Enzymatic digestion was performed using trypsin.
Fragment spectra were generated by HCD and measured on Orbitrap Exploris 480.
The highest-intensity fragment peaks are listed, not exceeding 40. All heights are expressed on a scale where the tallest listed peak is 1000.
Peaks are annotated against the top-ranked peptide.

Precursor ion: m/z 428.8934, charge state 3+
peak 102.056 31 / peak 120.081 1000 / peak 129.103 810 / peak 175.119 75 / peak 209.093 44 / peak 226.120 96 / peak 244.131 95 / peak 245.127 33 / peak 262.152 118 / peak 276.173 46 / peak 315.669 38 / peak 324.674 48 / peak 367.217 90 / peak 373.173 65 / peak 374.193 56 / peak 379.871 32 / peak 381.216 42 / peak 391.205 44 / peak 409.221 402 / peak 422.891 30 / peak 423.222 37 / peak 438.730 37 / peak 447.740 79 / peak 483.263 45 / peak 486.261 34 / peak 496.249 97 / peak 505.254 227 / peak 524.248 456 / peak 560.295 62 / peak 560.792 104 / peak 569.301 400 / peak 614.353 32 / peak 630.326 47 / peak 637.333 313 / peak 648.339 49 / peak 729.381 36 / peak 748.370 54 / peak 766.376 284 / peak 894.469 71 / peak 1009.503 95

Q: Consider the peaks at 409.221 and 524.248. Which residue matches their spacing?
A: The observed gap, 115.027, agrees with the residue mass of aspartate (D), 115.027.

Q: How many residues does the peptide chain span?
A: The peptide is 10 residues long.

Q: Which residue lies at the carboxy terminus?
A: R (arginine).

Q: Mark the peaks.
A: 102.056 -> immonium E, 120.081 -> immonium F, 175.119 -> y1, 244.131 -> int(KD), 245.127 -> y2-NH3, 262.152 -> y2, 276.173 -> b2, 315.669 -> b5-H2O 2+, 324.674 -> b5 2+, 373.173 -> int(DKE), 379.871 -> y9 3+, 381.216 -> b6 2+, 409.221 -> y3, 422.891 -> precursor-H2O 3+, 423.222 -> precursor-NH3 3+, 438.730 -> b7 2+, 447.740 -> y7 2+, 486.261 -> int(DKEL), 496.249 -> y8-H2O 2+, 505.254 -> y8 2+, 524.248 -> y4, 560.295 -> y9-H2O 2+, 560.792 -> y9-NH3 2+, 569.301 -> y9 2+, 630.326 -> b5-H2O, 637.333 -> y5, 648.339 -> b5, 748.370 -> y6-H2O, 766.376 -> y6, 894.469 -> y7, 1009.503 -> y8

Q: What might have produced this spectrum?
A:
1) FKDKELDFSR: 99%